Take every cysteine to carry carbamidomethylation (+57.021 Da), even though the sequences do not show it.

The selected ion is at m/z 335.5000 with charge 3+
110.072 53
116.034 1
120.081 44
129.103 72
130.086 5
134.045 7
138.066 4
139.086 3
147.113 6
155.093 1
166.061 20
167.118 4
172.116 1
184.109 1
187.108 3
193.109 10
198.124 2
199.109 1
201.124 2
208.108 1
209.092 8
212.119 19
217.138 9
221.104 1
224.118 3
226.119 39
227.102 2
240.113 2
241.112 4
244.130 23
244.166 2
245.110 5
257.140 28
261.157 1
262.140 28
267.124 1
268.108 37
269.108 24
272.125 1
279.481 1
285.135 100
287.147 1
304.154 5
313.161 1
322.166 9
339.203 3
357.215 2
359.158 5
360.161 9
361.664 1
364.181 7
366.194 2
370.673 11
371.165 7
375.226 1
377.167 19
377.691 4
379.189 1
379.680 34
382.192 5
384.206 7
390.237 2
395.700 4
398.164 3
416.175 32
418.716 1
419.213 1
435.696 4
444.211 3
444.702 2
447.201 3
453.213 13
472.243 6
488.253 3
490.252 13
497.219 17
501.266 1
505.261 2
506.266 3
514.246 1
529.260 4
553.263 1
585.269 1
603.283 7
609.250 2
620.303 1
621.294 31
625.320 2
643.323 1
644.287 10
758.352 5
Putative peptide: VFHMLDKD
Certainty: very high, 99%
Chemical formula: C45H69N11O13S
Theoretical neutral mass: 1003.4797 Da
Error: -1.5 ppm
Matched intensity: 44%
Bond coverage: 7 of 7
Protein match: Parvalbumin alpha (PVALB, P20472)
Position in protein: 47-54
Species: Homo sapiens
Residues whose order the peaks leave open: none
Fragment matches: 110.07 is immonium H, 116.03 is y(1)-H2O, 120.08 is immonium F, 134.05 is y(1), 244.13 is y(2)-H2O, 245.11 is y(2)-NH3, 262.14 is y(2), 357.22 is LDK internal, 359.16 is y(3)-H2O, 360.16 is MLD internal, 366.19 is b(3)-H2O, 370.67 is y(6)-H2O++, 371.17 is y(6)-NH3++, 377.17 is y(3), 379.68 is y(6)++, 382.19 is HML internal, 384.21 is b(3), 416.18 is FHM internal, 444.21 is y(7)-H2O++, 444.70 is y(7)-NH3++, 453.21 is y(7)++, 472.24 is y(4)-H2O, 488.25 is MLDK internal, 490.25 is y(4), 497.22 is HMLD internal, 529.26 is FHML internal, 603.28 is y(5)-H2O, 621.29 is y(5), 758.35 is y(6)

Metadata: Taxonomy: Homo sapiens. Method used for fragmentation: HCD.